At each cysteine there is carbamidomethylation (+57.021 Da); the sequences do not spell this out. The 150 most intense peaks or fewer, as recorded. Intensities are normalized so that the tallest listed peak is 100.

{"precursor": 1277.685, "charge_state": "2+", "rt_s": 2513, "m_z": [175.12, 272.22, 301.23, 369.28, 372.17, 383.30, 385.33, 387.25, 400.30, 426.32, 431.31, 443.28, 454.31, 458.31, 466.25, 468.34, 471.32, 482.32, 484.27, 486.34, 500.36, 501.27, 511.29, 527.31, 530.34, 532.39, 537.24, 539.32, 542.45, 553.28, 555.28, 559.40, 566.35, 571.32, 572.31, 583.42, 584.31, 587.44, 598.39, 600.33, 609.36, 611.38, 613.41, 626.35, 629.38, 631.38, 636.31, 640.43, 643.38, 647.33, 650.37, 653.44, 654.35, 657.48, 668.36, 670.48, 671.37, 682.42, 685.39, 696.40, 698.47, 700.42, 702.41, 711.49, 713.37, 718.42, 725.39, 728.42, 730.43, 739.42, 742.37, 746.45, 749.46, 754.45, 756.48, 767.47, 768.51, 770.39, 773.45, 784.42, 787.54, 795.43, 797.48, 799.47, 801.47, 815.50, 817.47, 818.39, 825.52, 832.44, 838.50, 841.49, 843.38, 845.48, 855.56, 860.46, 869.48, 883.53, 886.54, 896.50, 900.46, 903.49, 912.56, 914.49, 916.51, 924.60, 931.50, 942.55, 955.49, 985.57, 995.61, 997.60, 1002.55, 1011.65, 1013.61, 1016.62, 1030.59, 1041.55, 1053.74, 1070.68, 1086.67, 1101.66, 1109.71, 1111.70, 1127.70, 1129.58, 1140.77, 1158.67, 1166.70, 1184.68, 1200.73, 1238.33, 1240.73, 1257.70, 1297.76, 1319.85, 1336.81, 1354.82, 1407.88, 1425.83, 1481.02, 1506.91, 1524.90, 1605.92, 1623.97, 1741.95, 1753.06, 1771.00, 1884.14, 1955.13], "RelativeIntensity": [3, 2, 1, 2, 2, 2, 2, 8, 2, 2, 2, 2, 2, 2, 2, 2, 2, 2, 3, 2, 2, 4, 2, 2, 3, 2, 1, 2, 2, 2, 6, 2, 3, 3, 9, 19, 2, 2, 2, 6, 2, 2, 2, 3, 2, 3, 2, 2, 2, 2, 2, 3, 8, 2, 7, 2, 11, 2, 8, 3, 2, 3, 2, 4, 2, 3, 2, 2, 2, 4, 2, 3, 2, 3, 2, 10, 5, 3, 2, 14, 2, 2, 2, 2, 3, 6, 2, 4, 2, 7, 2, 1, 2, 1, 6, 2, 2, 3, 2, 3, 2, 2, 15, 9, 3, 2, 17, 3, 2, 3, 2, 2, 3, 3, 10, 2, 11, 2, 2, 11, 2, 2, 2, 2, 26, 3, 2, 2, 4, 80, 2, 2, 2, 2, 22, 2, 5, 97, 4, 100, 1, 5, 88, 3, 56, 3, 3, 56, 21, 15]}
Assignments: y17 at 1425.83, y16 at 1354.82, y18 at 1524.90, y14 at 1184.68, y19 at 1623.97, y20 at 1771.00, y13 at 1127.70, y15 at 1297.76, y21 at 1884.14, y5 at 583.42, b9 at 931.50, y10 at 912.56, y22 at 1955.13, b8 at 784.42, b7 at 671.37, b10 at 1030.59, y12 at 1070.68, b8-NH3 at 767.47, y11 at 1013.61, a6 at 572.31, b9-NH3 at 914.49, b7-NH3 at 654.35, y3 at 387.25, y9 at 855.56, b6 at 600.33, y18-H2O at 1506.91, y8 at 768.51, y16-H2O at 1336.81, y17-H2O at 1407.88, y14-H2O at 1166.70, y7 at 711.49, y19-H2O at 1605.92, y1 at 175.12, y5-NH3 at 566.35, y20-H2O at 1753.06, b11 at 1129.58, a10 at 1002.55, y21++ at 942.55, b7-H2O at 653.44, a11 at 1101.66, b5 at 471.32, b13 at 1257.70, b4 at 400.30, b11-H2O at 1111.70, y11-H2O at 995.61, a8 at 756.48, a5 at 443.28, a9 at 903.49, a4 at 372.17, y5 M+1 at 584.31
Candidates, best first:
1. VNADAEALFVVAGLGGGTGSGGAPVLVR | 99%
Monoisotopic mass: 2553.3551 Da | Backbone bonds with an ion: 21 of 27 | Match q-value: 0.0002 | Residues the ladder does not order: V1-D4, G22-A23, P24-V25, L26-V27

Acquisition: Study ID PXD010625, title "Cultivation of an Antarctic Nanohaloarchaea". Conditions of this sample: run type: fraction series; organism: Candidatus Nanohaloarchaeum antarcticus with Halorubrum lacusprofundi (enrichment co-culture); material: cells (whole cell protein extract); extract: SDS-PAGE gel slice, in-gel trypsin digest; fraction: gel slice below 52 kDa. Enzymatic digestion was performed using trypsin. Acquired on Orbitrap Fusion Lumos. Fragment tolerance: 0.5 m/z.